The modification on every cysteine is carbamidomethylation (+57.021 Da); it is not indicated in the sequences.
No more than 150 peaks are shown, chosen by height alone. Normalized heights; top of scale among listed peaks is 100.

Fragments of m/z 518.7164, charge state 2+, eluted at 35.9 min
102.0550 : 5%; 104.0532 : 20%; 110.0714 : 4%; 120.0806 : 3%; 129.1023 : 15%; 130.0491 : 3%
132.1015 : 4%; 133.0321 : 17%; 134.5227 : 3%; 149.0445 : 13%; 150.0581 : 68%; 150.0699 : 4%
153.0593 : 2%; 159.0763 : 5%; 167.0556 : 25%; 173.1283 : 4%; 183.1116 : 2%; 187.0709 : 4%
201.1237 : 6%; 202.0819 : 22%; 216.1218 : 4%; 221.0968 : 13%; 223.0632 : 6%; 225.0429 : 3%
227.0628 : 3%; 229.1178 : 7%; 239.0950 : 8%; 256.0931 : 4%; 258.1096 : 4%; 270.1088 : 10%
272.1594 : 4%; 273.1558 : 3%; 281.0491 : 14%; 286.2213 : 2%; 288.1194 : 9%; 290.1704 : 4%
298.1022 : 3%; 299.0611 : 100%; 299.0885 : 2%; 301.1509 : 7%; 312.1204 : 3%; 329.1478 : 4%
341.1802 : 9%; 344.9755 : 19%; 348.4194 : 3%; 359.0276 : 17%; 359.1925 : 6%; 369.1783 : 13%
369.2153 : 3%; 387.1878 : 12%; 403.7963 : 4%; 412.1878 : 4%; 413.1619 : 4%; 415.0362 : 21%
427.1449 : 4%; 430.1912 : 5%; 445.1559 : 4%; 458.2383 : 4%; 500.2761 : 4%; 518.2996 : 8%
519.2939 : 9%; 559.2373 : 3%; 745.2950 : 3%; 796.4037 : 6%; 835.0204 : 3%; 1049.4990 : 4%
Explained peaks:
ion	m/z
y1	150.0581
b2	202.0819
immonium M	104.0532
y2	221.0968
b3	301.1509
immonium E	102.0550
b4	430.1912
ADA internal	258.1096
EEAD internal	445.1559
b4-NH3	413.1619
b4-H2O	412.1878
ADAA internal	329.1478
b7	745.2950
b5	559.2373
a3	273.1558
Putative IDs:
1) SNVEEADAAM	99%
Chemical formula: C40H65N11O19S | Monoisotopic mass: 1035.4179 Da | Precursor mass error: +0.3 ppm | Explained intensity: 27% | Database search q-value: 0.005 | Neutral mass: 1035.418 Da | Termini: one end was not made by the enzyme

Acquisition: The sample was sourced from Homo sapiens. Sample conditions: material: prefrontal cortex, sarkosyl-insoluble filament extract; clinical group: FTLD-TDP type C; extract: sarkosyl-insoluble, chymotrypsin digest; fraction: 5. Digestion of the proteins employed chymotrypsin. Instrument: Q Exactive Plus; fragmentation: HCD.